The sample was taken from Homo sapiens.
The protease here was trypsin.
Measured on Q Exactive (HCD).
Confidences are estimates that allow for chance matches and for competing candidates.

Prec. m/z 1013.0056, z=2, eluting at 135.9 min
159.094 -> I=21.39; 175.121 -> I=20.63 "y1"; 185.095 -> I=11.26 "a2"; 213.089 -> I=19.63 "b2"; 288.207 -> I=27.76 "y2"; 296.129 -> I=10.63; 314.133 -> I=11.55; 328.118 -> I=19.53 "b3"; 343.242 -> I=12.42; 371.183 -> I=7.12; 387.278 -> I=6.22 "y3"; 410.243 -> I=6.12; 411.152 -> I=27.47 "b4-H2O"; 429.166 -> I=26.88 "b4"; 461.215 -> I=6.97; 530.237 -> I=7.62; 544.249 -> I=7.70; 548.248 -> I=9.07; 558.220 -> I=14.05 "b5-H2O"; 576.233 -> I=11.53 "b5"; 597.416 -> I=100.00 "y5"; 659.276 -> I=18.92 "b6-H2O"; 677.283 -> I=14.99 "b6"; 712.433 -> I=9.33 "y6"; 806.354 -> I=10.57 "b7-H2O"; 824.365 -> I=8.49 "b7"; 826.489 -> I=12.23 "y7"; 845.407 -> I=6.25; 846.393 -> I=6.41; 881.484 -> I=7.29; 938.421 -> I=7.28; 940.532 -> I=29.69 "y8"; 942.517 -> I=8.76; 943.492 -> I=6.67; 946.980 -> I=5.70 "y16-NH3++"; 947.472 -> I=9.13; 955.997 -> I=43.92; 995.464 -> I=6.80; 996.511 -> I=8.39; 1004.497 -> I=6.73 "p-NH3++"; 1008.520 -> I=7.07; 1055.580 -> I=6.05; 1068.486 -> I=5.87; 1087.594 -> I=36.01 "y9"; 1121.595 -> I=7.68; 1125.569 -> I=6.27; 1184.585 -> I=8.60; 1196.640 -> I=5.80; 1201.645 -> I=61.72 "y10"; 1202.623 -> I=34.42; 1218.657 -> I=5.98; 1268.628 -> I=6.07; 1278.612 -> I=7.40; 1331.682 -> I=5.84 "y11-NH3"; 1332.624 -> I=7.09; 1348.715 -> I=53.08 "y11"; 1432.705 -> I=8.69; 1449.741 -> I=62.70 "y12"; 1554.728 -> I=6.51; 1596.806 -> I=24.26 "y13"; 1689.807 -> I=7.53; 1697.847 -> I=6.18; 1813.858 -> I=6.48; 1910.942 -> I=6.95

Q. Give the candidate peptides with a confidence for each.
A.
  DPDTFTFNFNNDPLVLR [high]

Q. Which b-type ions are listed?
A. b2, b3, b4, b5, b6 and b7.

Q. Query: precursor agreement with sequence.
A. Against the calculated m/z of 1012.9893, the error is +16.1 ppm.

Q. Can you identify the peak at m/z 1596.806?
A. m/z 1596.806 is assigned as y13, that is, the last 13 residues (FTFNFNNDPLVLR), charge 1+.